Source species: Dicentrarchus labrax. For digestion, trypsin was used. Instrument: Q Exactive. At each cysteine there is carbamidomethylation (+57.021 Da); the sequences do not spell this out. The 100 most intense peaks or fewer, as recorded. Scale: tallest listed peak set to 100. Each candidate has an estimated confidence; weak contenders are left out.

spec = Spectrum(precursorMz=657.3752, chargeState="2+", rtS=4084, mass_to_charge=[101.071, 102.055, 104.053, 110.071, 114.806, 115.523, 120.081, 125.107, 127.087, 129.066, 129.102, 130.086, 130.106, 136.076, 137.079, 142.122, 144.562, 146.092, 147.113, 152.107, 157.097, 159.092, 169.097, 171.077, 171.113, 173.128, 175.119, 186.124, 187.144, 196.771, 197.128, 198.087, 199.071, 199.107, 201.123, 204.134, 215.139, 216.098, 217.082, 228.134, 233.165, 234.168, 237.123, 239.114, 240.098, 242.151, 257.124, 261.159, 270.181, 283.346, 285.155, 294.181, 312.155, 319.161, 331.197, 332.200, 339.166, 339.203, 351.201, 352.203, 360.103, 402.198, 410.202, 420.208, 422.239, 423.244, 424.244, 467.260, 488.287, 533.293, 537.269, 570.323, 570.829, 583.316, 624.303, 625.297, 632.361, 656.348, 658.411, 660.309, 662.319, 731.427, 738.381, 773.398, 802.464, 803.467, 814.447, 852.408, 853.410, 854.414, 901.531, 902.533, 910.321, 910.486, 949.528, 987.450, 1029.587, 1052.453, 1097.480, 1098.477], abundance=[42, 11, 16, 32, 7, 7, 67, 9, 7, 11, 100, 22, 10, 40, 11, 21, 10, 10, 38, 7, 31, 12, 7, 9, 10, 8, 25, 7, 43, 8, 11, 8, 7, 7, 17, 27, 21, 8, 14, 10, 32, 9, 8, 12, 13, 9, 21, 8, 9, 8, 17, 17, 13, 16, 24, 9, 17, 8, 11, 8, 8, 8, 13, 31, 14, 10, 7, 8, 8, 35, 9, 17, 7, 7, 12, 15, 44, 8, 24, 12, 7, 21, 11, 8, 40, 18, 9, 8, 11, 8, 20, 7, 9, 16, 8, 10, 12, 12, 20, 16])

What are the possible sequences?
GVQQVAVVITDGK
Probability correct: 0.99

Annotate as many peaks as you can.
101.071 (imm Q), 129.102 (a2), 130.086 (y1-NH3), 130.106 (a2 13C), 147.113 (y1), 157.097 (b2), 186.124 (y2-H2O), 204.134 (y2), 270.181 (int VAV), 285.155 (b3), 319.161 (y3), 402.198 (y4-H2O), 420.208 (y4), 533.293 (y5), 570.323 (y11-H2O++), 570.829 (y11-H2O++ 13C), 583.316 (b6), 632.361 (y6), 731.427 (y7), 802.464 (y8), 803.467 (y8 13C), 901.531 (y9), 902.533 (y9 13C), 1029.587 (y10)

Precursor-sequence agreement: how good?
From the calculated m/z, 657.3748, an error of +0.6 ppm follows.

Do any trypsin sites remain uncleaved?
No, none.